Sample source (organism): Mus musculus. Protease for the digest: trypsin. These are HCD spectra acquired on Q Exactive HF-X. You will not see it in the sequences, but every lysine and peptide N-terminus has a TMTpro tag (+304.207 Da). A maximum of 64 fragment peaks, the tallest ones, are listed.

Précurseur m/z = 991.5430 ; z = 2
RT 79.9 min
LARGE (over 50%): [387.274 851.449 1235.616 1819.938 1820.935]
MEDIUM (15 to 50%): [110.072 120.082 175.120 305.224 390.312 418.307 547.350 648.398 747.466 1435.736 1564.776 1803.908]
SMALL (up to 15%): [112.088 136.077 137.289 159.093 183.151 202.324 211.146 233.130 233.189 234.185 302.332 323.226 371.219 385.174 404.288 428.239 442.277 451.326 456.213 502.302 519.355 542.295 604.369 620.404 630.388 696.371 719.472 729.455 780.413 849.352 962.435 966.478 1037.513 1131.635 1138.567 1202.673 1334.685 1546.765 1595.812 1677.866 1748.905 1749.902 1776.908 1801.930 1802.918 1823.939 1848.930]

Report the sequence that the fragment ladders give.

With a charge of 2+, the precursor at m/z 991.5430 amounts to 1981.071 Da as a neutral molecule.

The y ions, taken from the C-terminus, build up from water plus a proton (19.018):
y1 175.120: +156.102 = R
y3 387.274: +212.154 = a gap, perhaps L/I + V
y4 502.302: +115.028 = D
y6 780.413: +278.111 = a gap, perhaps F + M
y7 851.449: +71.036 = A
y8 966.478: +115.029 = D
y9 1037.513: +71.035 = A
y10 1138.567: +101.054 = T
y11 1235.616: +97.049 = P
y12 1334.685: +99.069 = V
y13 1435.736: +101.051 = T
y14 1564.776: +129.040 = E
MH+ minus the last y ion: 417.30 = L/I with the terminal +304.21

b-ion ladder, read starting at the N-terminus, from a single proton (1.007):
b1 418.307: +417.300 = L/I with the terminal +304.21
b2 547.350: +129.043 = E
b3 648.398: +101.048 = T
b4 747.466: +99.068 = V
b? 1131.635: +384.169 = a stretch of undetermined residues
b? 1202.673: +71.038 = A
b? 1595.812: +393.139 = a stretch of undetermined residues
The whole peptide (MH+ - H2O) lies 368.26 above the last b ion, matching a stretch of undetermined residues

Reading, N- to C-terminus: LETVPTADA(278.111 Da)D(212.154 Da)R (unresolved stretches are given as masses). Read L as L or I.

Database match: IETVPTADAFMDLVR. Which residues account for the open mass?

Gap 278.111 -> FM (278.109)
Gap 212.154 -> LV (212.152)
Peptide mass: 1981.052 Da (calculated).

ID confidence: confident
Peak assignments:
* 175.120 = y1+
* 387.274 = y3+
* 502.302 = y4+
* 780.413 = y6+
* 851.449 = y7+
* 966.478 = y8+
* 1037.513 = y9+
* 1138.567 = y10+
* 1235.616 = y11+
* 1334.685 = y12+
* 1435.736 = y13+
* 1564.776 = y14+
* 418.307 = b1+
* 547.350 = b2+
* 648.398 = b3+
* 747.466 = b4+
* 1131.635 = b8+
* 1202.673 = b9+
* 1595.812 = b12+
* 1546.765 = y14-H2O+
* 630.388 = b3-H2O+
* 729.455 = b4-H2O+
* 519.355 = a2+
* 620.404 = a3+
* 719.472 = a4+
* 385.174 = internal-PTAD
* 456.213 = internal-PTADA
* 112.088 = imm(R-NH3)
* 120.082 = imm(F)